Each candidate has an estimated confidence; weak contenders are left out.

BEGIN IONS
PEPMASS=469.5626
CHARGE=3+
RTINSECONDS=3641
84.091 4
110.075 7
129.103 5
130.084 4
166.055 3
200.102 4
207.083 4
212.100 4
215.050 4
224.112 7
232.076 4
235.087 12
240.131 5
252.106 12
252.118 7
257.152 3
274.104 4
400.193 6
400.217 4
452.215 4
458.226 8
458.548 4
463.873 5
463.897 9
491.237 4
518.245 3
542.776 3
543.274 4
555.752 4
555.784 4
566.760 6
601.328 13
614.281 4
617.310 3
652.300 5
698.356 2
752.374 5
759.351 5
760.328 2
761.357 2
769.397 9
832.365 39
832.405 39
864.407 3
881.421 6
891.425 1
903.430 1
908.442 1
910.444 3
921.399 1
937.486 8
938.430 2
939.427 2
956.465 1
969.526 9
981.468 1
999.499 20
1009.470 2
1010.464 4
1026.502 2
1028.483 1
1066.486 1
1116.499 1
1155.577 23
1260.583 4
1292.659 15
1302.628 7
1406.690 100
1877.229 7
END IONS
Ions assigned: y5 = 698.356 | y6 +A = 769.397 | y8 +SL = 969.526 | y9++ +D = 542.776 | y10 +A = 1155.577 | y11 +H = 1292.659 | b2 +NH = 252.106 | b8++ = 452.215 | b10++ +QT = 566.760 | b11 +Q = 1260.583 | y1-H2O = 129.103 | y1-NH3 = 130.084 | y6-NH3 = 752.374 | b2-NH3 = 235.087 | a2 = 224.112 | prec-NH3+++ = 463.897 | prec = 1406.690 | internal ADS = 274.104
Likeliest peptide: NHADSLAH(+57.02)QTQK - 90%
Precursor error: -2.7 ppm
Share of listed intensity explained: 45%
Bonds covered: 9 of 11
From protein: Chaperone protein DnaK (dnaK, P55994)
Location: 531-542
Species: Helicobacter pylori

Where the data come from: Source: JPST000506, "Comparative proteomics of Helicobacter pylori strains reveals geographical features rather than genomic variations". The sample: organism: Helicobacter pylori. The peptides result from digestion with trypsin.